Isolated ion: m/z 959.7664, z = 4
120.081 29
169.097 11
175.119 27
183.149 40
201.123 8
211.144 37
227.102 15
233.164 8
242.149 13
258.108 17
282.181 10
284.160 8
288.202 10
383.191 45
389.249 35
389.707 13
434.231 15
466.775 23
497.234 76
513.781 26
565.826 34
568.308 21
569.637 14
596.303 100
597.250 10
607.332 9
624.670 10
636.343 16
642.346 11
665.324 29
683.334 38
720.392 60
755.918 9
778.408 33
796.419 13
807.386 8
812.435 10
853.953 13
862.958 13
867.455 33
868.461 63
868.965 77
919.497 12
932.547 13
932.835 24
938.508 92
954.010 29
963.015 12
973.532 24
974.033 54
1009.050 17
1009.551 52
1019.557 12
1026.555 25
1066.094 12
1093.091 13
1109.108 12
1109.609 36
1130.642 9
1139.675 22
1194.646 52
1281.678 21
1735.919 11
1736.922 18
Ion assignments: 175.119 is y1 +R | 288.202 is y2 +L | 1026.555 is y9 | 513.781 is y9(2+) | 1194.646 is y11 +PA | 1281.678 is y12 +S | 932.547 is b4 | 466.775 is b4(2+) | 1130.642 is b6 +PT | 565.826 is b6(2+) | 720.392 is b9(2+) +PPD | 812.435 is b11(2+) +PS | 862.958 is b12(2+) +T | 919.497 is b13(2+) +I | 963.015 is b14(2+) +S | 1019.557 is b15(2+) +L | 1093.091 is b16(2+) +F | 853.953 is b12-18(2+) | 954.010 is b14-18(2+) | 120.081 is F immonium
Best match: [TMT6plex]-TEK[TMT6plex]DPTPPDPSTISLFLQESPAPELEQAALR (prob. 0.90)
Formula: C165[13C]8H277N39[15N]2O56
Theoretical neutral mass: 3835.0297 Da
Matched intensity: 27%
Cleavages seen: 14 of 30
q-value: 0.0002
Protein match: Probable cytosol aminopeptidase (pepA, A0ABX6NJZ2)
Position in protein: 175-205
Neutral mass: 3835.036 Da
Order not fixed by the main ion series: T1-D4, P5-T6, P7-D9, P10-S11, L17-E19, P21-A22, P23-A29

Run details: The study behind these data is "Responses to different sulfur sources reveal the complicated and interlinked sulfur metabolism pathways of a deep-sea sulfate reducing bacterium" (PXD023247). Species sampled: Oceanidesulfovibrio marinus. Recorded for this sample: run type: fraction series; strain: CS1; material: cells. Digest: trypsin. Spectra were recorded on Q Exactive Plus using HCD fragmentation.